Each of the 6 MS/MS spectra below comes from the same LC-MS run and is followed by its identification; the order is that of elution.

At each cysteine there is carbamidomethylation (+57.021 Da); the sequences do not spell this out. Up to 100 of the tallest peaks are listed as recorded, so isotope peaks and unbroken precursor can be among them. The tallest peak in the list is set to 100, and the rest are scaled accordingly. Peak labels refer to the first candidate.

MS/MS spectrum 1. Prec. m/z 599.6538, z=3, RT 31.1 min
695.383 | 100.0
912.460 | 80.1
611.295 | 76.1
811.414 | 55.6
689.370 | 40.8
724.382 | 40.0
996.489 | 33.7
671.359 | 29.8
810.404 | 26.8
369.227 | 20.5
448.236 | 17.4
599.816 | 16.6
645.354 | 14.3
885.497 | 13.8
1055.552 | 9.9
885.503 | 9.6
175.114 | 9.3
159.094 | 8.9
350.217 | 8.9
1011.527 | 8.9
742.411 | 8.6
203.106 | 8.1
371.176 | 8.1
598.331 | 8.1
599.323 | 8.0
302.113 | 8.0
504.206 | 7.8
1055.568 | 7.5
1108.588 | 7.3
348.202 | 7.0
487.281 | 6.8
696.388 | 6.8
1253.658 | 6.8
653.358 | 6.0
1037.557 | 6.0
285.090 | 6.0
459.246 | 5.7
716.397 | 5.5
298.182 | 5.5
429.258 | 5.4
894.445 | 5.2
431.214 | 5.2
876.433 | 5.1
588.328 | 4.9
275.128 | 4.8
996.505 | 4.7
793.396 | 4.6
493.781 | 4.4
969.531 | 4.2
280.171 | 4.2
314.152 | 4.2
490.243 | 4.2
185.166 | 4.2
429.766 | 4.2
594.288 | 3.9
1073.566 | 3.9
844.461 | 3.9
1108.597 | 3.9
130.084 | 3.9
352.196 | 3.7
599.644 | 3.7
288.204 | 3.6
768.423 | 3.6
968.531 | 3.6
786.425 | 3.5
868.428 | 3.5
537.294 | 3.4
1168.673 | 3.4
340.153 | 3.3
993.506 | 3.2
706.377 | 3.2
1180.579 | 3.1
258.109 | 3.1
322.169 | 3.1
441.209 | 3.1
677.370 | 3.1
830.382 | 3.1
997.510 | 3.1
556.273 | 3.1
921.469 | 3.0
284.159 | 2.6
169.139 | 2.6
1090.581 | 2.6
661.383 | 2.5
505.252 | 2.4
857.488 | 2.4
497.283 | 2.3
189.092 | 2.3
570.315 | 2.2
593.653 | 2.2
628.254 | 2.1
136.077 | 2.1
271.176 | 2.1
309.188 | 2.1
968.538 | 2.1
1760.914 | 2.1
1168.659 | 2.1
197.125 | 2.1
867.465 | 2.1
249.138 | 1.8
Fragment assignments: 288.204 y2, 448.236 y3, 611.295 y4, 724.382 y5, 811.414 y6, 912.460 y7, 1011.527 y8, 1108.588 y9, 350.217 b3, 487.281 b4, 588.328 b5, 689.370 b6, 786.425 b7, 885.497 b8, 493.781 b9^2+, 1073.566 b10, 537.294 b10^2+, 271.176 y2-NH3, 431.214 y3-NH3, 793.396 y6-H2O, 894.445 y7-H2O, 993.506 y8-H2O, 1090.581 y9-H2O, 570.315 b5-H2O, 671.359 b6-H2O, 768.423 b7-H2O, 968.531 b9-H2O, 1055.568 b10-H2O, 1168.659 b11-H2O, 185.166 a2, 661.383 a6, 593.653 prec-H2O^3+, 275.128 internal HH, 136.077 immonium Y, 969.531 b9-H2O iso1
Call: VIHHTTPVTSLYCLR
Assignment confidence: firm
Calculated monoisotopic mass: 1795.9403 Da | Residues the ladder does not order: V1-H3, L14-R15
Probable co-eluting peptide: TTWDPTQPPR, 2+, precursor 599.80. Ions: 369.227 y3, 497.283 y4, 504.206 b4, 598.331 y5, 695.383 y6, 996.489 y8

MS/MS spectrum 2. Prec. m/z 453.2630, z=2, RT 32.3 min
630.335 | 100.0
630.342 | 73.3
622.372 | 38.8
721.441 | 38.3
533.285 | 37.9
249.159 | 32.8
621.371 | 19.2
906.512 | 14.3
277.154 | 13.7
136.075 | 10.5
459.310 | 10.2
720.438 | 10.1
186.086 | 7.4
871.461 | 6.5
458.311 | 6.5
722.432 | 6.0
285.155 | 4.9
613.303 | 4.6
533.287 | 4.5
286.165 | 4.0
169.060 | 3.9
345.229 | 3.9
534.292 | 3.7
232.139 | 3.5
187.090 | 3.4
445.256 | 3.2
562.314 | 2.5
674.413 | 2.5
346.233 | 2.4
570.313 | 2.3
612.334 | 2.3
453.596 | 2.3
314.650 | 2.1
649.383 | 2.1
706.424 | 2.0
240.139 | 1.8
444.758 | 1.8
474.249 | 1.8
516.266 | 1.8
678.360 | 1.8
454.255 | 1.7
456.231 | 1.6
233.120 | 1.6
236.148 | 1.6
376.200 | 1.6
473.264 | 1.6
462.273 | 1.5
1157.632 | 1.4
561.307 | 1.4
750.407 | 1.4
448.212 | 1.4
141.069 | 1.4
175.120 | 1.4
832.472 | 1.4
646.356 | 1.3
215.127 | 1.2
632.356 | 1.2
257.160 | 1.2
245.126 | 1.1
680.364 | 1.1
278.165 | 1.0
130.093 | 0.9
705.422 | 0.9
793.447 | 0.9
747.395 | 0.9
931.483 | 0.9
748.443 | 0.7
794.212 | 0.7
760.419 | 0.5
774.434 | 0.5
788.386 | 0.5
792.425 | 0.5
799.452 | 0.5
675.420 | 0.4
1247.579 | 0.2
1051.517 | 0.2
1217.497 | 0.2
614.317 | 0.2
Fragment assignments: 175.120 y1, 232.139 y2, 345.229 y3, 458.311 y4, 621.371 y5, 720.438 y6, 186.086 b2, 285.155 b3, 448.212 b4, 561.307 b5, 169.060 b2-NH3, 257.160 a3, 444.758 prec-NH3^2+, 136.075 immonium Y
Call: GQVYILGR
Assignment confidence: firm
Calculated monoisotopic mass: 904.5131 Da | Residues the ladder does not order: G1-Q2

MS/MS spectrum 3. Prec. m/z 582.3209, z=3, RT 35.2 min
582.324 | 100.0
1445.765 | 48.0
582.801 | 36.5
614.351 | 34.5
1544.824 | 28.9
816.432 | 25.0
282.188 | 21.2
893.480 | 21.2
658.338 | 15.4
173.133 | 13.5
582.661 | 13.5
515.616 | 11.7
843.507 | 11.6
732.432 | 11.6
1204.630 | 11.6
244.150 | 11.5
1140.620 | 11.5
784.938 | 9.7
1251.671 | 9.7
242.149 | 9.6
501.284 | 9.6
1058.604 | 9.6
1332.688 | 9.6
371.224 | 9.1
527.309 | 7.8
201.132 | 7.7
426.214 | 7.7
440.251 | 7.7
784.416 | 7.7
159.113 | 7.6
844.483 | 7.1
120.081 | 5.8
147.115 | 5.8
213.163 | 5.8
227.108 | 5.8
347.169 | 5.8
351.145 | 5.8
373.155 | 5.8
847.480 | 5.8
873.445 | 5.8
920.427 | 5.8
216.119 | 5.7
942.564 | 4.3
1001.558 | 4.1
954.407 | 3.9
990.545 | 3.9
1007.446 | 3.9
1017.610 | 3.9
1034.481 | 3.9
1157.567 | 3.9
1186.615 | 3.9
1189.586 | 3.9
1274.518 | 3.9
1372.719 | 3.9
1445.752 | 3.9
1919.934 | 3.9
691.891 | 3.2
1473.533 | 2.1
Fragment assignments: 147.115 y1, 614.351 y5, 843.507 y7, 942.564 y8, 1204.630 y10, 1332.688 y11, 1445.765 y12, 1544.824 y13, 515.616 y13^3+, 816.432 y14^2+, 371.224 y3-NH3, 1186.615 y10-H2O, 658.338 y11-NH3^2+, 282.188 b3-H2O, 582.324 prec^3+, 582.661 prec^3+ iso1
Call: LSVLQM(+15.99)DVTKPEQIK
Assignment confidence: firm
Calculated monoisotopic mass: 1743.9441 Da | Residues the ladder does not order: M6-D7, T9-K10, P11-I14

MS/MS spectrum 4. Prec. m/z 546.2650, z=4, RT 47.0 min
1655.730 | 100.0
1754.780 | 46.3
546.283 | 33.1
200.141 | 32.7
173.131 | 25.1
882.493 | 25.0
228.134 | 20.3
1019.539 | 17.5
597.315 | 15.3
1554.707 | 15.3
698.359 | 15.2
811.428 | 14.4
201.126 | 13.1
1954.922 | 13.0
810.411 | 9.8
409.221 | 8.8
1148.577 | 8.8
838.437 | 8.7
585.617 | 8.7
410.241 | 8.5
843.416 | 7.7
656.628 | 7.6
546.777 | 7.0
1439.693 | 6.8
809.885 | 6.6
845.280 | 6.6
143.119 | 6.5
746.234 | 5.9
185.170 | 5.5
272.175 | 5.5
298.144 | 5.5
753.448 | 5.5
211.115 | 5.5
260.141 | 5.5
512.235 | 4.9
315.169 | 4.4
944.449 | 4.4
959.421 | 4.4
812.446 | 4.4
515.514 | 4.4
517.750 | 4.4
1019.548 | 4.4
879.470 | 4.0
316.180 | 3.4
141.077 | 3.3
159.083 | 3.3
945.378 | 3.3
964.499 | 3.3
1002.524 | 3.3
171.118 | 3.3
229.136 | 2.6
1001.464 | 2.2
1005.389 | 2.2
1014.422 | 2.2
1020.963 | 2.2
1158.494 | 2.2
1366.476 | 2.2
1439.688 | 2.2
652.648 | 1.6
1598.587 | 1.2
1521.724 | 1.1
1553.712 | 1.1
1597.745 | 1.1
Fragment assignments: 272.175 y2, 597.315 y5, 698.359 y6, 811.428 y7, 882.493 y8, 1019.539 y9, 1148.577 y10, 1554.707 y13, 1655.730 y14, 1754.780 y15, 1954.922 y17, 228.134 b2, 315.169 b3, 1002.524 y9-NH3, 298.144 b3-NH3, 410.241 b4-H2O, 200.141 a2, 229.136 b2 iso1
Call: NLSLVTDCMEHALTSTHPR
Assignment confidence: firm
Calculated monoisotopic mass: 2181.0307 Da | Residues the ladder does not order: N1-L2, D7-M9, S15-H17, P18-R19

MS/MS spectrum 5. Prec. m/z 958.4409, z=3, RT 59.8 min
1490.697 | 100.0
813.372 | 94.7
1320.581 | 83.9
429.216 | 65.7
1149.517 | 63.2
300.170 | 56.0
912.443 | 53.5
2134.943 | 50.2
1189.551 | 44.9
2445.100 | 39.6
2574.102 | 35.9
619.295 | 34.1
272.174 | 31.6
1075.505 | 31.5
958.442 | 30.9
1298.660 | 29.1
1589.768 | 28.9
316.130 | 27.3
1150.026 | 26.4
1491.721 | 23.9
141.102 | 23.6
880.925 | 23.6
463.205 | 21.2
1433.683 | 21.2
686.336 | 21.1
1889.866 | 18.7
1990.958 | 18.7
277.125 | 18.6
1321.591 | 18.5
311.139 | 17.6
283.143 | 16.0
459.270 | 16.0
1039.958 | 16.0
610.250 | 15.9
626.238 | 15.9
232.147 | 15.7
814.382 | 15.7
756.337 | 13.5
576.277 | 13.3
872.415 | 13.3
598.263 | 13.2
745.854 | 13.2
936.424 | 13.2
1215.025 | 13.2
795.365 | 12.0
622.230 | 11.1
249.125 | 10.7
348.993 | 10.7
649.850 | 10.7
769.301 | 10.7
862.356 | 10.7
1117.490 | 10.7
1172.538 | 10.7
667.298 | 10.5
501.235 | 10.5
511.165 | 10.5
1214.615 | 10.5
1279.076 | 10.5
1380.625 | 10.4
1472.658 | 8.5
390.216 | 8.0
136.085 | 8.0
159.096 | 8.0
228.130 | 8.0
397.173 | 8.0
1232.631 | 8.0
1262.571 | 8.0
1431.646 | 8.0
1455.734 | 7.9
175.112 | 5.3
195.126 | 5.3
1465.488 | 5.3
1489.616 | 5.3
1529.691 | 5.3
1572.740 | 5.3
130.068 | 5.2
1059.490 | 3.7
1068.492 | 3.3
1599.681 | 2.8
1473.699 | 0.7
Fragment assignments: 459.270 y5, 619.295 y6, 813.372 y8, 912.443 y9, 1075.505 y10, 1189.551 y11, 1320.581 y12, 1433.683 y13, 1490.697 y14, 745.854 y14^2+, 1589.768 y15, 880.925 y17^2+, 1889.866 y18, 1990.958 y19, 2134.943 y21, 1149.517 y22^2+, 2445.100 y23, 2574.102 y24, 1380.625 y25^2+, 300.170 b2, 429.216 b3, 576.277 b4, 1172.538 y11-NH3, 1572.740 y15-NH3, 872.415 y17-NH3^2+, 936.424 y18-H2O^2+, 1059.490 y21-NH3^2+, 1279.076 y24-NH3^2+, 272.174 a2, 958.442 prec^3+, 283.143 internal FY-CO, 311.139 internal FY, 316.130 internal WE, 814.382 y8 iso1, 1150.026 y22^2+ iso1, 1321.591 y12 iso1
Call: IWEFYGSTEGNVGLMNYVGHCGAVGR
Assignment confidence: firm
Calculated monoisotopic mass: 2872.3061 Da | Residues the ladder does not order: G6-S7, G10-N11, G19-H20, G22-R26

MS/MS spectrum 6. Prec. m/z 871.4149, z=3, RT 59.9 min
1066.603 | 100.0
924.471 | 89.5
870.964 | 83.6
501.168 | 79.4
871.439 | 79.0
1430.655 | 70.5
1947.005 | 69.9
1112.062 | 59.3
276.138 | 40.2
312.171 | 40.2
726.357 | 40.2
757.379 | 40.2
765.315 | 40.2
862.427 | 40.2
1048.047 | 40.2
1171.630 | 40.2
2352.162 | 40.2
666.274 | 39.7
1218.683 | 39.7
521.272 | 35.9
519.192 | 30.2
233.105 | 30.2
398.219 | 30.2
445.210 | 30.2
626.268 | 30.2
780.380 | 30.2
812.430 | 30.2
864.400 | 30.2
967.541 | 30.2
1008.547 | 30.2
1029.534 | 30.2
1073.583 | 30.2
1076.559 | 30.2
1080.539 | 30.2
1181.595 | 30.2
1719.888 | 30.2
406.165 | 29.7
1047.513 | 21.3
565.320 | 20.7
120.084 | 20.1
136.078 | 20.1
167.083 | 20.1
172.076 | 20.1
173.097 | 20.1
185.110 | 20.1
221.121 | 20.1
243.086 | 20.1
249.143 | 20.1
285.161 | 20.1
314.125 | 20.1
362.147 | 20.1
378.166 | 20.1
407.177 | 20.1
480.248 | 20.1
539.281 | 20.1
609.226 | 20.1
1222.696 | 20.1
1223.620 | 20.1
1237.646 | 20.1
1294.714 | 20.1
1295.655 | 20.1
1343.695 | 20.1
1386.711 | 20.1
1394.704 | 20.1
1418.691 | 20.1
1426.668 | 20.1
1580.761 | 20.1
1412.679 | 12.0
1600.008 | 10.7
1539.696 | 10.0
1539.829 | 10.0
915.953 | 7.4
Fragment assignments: 521.272 y5, 967.541 y9, 1066.603 y10, 1222.696 y12, 1719.888 y17, 924.471 y18^2+, 1947.005 y19, 1112.062 y21^2+, 2352.162 y22, 765.315 b6, 915.953 y18-NH3^2+, 501.168 b4-H2O, 406.165 internal EEF
Call: EMEEFVQSSGEHGVVVFSLGSMVK
Assignment confidence: good
Calculated monoisotopic mass: 2611.2298 Da | Residues the ladder does not order: E1-M2, E4-F5, S8-H12, G13-V14, V16-L19, G20-K24

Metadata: Peptides were generated by digestion with trypsin.